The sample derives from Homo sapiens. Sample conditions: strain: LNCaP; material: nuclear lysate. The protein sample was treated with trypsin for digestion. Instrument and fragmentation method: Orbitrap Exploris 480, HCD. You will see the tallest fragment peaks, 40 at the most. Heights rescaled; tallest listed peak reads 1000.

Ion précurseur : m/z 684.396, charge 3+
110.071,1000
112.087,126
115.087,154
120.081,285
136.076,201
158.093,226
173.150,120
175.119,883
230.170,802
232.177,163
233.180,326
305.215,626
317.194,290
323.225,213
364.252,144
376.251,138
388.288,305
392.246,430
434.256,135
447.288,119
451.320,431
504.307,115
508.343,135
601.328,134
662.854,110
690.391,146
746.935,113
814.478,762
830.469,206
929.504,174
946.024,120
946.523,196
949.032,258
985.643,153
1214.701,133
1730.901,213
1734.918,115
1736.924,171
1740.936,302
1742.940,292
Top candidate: (+304.21)-SPSNK(+304.21)DAALLEAAR - 0.99
Mods: a TMTpro tag on the N-terminus and a TMTpro tag on K5
Elemental formula: C76[13C]14H153N21[15N]4O28
Bonds covered: 7 of 13
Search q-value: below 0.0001
From protein: Mitochondrial disaggregase (CLPB, Q9H078)
Protein positions: 130-143
Taxon: Homo sapiens
Measured neutral mass: 2050.166 Da
Peak identities: y1 (175.119) | y3 (317.194) | y8 (814.478) | y9 (929.504) | y13(2+) (830.469) | b1 (392.246) | b8(2+) (690.391) | b9(2+) (746.935) | y1-NH3 (158.093) | a1 (364.252) | immonium R-NH3 (112.087) | tag ion (305.215)